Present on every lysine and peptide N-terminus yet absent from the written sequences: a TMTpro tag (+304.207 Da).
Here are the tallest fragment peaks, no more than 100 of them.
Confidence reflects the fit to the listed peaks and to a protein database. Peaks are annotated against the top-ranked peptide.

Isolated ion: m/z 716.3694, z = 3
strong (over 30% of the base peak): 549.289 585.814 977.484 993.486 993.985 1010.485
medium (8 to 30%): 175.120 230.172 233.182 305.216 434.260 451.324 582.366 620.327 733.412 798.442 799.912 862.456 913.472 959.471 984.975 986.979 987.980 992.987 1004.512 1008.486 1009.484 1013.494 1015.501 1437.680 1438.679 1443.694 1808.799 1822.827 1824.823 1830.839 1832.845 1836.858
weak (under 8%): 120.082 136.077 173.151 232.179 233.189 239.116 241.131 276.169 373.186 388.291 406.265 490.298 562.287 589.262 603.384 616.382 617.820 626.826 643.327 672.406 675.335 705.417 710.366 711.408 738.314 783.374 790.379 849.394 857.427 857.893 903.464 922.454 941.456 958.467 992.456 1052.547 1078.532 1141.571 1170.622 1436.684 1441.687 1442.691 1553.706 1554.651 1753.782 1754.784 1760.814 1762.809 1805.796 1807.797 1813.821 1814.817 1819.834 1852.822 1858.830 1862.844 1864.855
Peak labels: 451.324 (y1), 582.366 (y2), 711.408 (y3), 798.442 (y4), 913.472 (y5), 1170.622 (y7), 585.814 (y7^2+), 643.327 (y8^2+), 799.912 (y11^2+), 857.427 (y12^2+), 434.260 (b1), 549.289 (b2), 620.327 (b3), 733.412 (b4), 862.456 (b5), 977.484 (b6), 1078.532 (b7), 617.820 (b8^2+), 675.335 (b9^2+), 1436.684 (b10), 783.374 (b11^2+), 1052.547 (y6-17), 959.471 (b6-18), 406.265 (a1), 705.417 (a4), 710.366 (parent-18^3+), 373.186 (int(DTR)), 305.216 (tag ion)
Sequence: EDALEDTRDSEMK (prob. 99%)
Modifications: only the fixed ones
Formula: C76[13C]14H149N19[15N]4O34S
Calculated mass: 2146.0709 Da
Share of listed intensity explained: 41%
Bond coverage: 12 of 12

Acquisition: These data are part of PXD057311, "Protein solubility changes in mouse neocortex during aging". The specimen is from Mus musculus. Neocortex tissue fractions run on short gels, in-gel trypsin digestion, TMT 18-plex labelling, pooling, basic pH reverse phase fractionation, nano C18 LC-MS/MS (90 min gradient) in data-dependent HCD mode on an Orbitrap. Recorded for this sample: run type: fraction series; material: neocortex; fraction: basic pH fraction 20. The peptides result from digestion with trypsin. Precursors were fragmented using HCD; instrument: Orbitrap Exploris 480.